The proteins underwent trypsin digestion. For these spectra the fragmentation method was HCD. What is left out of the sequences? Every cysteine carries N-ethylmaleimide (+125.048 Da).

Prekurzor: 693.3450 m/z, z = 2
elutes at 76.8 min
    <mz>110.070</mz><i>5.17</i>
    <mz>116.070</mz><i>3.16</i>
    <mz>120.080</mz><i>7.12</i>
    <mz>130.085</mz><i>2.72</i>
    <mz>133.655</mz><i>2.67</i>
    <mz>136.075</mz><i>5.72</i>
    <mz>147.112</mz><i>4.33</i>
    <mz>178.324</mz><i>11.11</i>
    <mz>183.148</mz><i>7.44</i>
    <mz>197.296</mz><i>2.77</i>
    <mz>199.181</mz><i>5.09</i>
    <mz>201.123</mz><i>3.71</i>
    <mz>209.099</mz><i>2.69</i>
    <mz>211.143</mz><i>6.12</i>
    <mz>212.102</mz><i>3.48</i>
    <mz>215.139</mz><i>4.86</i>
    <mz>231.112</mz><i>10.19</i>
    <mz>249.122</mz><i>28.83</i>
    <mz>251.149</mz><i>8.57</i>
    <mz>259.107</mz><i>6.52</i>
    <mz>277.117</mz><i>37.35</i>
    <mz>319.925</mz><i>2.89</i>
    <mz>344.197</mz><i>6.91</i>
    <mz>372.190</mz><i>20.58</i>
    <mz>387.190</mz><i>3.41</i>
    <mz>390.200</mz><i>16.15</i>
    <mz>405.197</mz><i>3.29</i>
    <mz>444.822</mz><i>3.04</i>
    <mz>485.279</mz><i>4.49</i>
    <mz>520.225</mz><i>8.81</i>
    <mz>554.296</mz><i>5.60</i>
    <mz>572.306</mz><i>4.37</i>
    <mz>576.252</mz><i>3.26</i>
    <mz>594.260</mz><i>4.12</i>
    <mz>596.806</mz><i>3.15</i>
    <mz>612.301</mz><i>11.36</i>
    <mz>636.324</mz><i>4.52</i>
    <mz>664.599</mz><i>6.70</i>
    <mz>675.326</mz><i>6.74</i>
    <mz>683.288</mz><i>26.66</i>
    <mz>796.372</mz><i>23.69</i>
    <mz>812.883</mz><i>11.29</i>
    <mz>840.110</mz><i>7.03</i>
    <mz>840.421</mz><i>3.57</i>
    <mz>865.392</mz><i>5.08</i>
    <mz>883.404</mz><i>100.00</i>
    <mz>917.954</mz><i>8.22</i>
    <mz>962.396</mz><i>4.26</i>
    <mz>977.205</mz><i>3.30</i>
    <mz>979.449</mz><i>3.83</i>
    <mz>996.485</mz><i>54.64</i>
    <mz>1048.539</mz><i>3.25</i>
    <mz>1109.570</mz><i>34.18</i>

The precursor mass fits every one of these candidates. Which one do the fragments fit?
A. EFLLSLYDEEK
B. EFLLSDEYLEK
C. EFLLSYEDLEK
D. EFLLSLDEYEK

A
Compare the matched b and y ions: 10 for A, 7 for B, 7 for C and 8 for D.

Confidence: 0.99
Interpreted peaks: 147.11 is y1; 405.20 is y3; 520.23 is y4; 683.29 is y5; 796.37 is y6; 883.40 is y7; 996.49 is y8; 1109.57 is y9; 277.12 is b2; 390.20 is b3; 130.09 is y1-17; 387.19 is y3-18; 865.39 is y7-18; 259.11 is b2-18; 372.19 is b3-18; 485.28 is b4-18; 572.31 is b5-18; 249.12 is a2; 201.12 is LS internal; 120.08 is immonium F; 136.08 is immonium Y